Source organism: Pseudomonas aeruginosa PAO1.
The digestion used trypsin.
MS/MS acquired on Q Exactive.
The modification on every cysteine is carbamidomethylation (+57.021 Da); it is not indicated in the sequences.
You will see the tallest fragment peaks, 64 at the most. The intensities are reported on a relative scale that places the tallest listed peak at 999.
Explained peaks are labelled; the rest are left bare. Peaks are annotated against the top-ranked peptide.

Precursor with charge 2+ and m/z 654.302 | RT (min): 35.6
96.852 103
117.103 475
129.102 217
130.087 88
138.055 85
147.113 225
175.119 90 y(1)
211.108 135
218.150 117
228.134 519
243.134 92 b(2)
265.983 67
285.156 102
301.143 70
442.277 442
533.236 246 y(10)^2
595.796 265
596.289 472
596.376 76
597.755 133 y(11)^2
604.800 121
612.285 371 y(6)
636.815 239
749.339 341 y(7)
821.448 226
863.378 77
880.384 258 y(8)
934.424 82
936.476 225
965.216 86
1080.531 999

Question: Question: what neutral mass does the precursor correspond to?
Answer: 1306.589 Da [(m/z − 1.00728) × 2].

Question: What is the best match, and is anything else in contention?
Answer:
* IEGQMHGGGHER, confident
Likely co-fragmented peptide: VQGSDGKFEAAAK, charge 2, m/z 654.33; its peaks: 147.113 (y(1)), 218.150 (y(2)), 228.134 (b(2)), 285.156 (b(3)), 821.448 (y(8)), 936.476 (y(9)), 1080.531 (y(11))